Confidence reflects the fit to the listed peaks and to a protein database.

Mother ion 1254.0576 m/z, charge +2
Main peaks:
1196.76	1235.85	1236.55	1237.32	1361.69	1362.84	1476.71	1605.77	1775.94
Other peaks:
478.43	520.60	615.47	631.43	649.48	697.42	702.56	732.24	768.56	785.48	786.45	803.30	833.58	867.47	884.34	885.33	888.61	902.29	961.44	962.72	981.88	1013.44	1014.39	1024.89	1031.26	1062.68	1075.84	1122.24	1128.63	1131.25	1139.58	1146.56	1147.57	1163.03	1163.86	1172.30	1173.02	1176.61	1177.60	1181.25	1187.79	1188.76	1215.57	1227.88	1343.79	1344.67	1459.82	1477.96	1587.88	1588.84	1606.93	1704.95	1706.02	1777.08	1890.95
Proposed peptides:
#1 DNQTSADAVEDGQNTGAMSHAFIK (0.99)
Molecular formula: C102H159N31O41S
Calculated mass: 2506.1030 Da
Mass error: -1.0 ppm
Cleavages seen: 16 of 23
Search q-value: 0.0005
Protein match: Metacaspase-1 (MCA1, Q08601)
Location: 364-387
Peak assignments:
478.43 → y4
615.47 → y5 +H
702.56 → y6 +S
833.58 → y7 +M
961.44 → y9 +GA
1062.68 → y10 +T
1176.61 → y11 +N
1361.69 → y13 +GQ
1476.71 → y14 +D
1605.77 → y15 +E
1704.95 → y16 +V
1775.94 → y17 +A
888.61 → y17++
1890.95 → y18 +D
1075.84 → y21++ +TSA
1139.58 → y22++ +Q
1196.76 → y23++ +N
732.24 → b7
803.30 → b8 +A
902.29 → b9 +V
1146.56 → b11 +ED
1343.79 → y13-H2O
1344.67 → y13-NH3
1459.82 → y14-NH3
1587.88 → y15-H2O
1187.79 → y23-H2O++
785.48 → b8-H2O
786.45 → b8-NH3
884.34 → b9-H2O
885.33 → b9-NH3
1013.44 → b10-H2O
1128.63 → b11-H2O
1147.57 → b11 iso1
1177.60 → y11 iso1
1362.84 → y13 iso1
1606.93 → y15 iso1
1706.02 → y16 iso1
1777.08 → y17 iso1

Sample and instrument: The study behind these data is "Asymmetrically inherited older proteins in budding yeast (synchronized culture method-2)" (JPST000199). Organism of origin: Saccharomyces cerevisiae. Conditions of this sample: run type: fraction series; material: mother cells; time: one synchronized cell cycle from virgin G1 cells; fraction: 3. Digestion was done with trypsin. Acquisition instrument: LTQ Orbitrap. The fragment scans are low resolution (about ±0.5 m/z).